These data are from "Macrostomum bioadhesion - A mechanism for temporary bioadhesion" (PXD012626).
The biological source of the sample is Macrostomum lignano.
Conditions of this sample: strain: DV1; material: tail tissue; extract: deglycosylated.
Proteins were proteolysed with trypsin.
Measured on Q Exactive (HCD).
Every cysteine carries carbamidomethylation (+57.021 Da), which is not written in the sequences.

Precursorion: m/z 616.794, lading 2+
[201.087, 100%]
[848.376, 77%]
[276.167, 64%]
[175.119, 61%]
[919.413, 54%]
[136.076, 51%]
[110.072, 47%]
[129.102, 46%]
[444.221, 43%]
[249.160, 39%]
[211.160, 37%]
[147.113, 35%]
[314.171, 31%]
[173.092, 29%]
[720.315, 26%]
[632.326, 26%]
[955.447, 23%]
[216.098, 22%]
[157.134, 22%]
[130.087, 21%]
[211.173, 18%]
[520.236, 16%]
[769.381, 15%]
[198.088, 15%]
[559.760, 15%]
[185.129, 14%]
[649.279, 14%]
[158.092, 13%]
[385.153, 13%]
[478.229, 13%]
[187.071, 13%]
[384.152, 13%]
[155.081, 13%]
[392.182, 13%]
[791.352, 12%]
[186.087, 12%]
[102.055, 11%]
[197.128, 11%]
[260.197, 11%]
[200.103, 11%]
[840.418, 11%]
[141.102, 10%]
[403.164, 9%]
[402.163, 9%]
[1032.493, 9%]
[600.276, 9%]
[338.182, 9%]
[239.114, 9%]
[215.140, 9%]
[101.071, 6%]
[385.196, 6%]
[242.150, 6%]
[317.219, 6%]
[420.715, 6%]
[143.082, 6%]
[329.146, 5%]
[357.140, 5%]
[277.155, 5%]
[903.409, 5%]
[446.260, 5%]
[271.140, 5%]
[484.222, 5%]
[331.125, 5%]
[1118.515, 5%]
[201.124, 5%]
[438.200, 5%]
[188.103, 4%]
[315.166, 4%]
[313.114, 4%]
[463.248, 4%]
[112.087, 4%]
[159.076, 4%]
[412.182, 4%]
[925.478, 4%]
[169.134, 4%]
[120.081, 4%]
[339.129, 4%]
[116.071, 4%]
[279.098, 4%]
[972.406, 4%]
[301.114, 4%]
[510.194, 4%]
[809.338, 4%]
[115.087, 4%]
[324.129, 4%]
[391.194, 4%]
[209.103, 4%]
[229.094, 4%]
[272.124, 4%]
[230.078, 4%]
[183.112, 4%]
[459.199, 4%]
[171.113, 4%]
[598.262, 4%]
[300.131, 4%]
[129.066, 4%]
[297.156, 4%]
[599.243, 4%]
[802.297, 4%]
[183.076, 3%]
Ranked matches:
#1 AEIAGAAEEDTR - almost certain, 99%
Theoretical neutral mass: 1231.5681 Da; Explained intensity: 39%; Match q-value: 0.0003; Neutral mass: 1231.573 Da
Fragment ions: 175.119 = y1+, 276.167 = y2+, 391.194 = y3+, 520.236 = y4+, 649.279 = y5+, 720.315 = y6+, 791.352 = y7+, 848.376 = y8+, 919.413 = y9+, 1032.493 = y10+, 201.087 = b2+, 314.171 = b3+, 158.092 = y1-NH3+, 183.076 = b2-H2O+, 173.092 = a2+, 200.103 = int. AGA, 242.150 = int. IAG, 271.140 = int. AGAA, 272.124 = int. AAE, 329.146 = int. GAAE, 102.055 = imm(E), 112.087 = imm(R-NH3)